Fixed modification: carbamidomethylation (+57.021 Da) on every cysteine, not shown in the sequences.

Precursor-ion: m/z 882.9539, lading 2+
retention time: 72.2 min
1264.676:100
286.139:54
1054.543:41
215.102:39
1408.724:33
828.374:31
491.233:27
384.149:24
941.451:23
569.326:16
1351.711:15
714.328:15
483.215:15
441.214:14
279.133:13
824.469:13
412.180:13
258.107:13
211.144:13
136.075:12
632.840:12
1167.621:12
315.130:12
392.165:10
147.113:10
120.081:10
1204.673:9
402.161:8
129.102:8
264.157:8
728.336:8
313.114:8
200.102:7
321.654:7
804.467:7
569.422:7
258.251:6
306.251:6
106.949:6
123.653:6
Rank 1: VDAAGSPILLNCLMYK (almost certain)
Modifications: only the fixed ones
Molecular formula: C78H129N19O23S2
Precursor mass error: -1.0 ppm
Matched intensity: 69%
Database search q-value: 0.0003
Measured neutral mass: 1763.893 Da
Fragment assignments: 129.102 y1-H2O, 136.075 immonium Y, 147.113 y1, 200.102 int. AAG, 211.144 int. PI, 215.102 b2, 258.107 int. DAA, 286.139 b3, 315.130 int. DAAG, 441.214 y3, 483.215 b6-H2O, 632.840 y10(2+), 714.328 y5, 828.374 y6, 941.451 y7, 1054.543 y8, 1167.621 y9, 1264.676 y10, 1351.711 y11, 1408.724 y12

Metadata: The origin of the sample is Actinia fragacea. The protein sample was treated with trypsin for digestion. Mass spectrometer used: Q Exactive HF.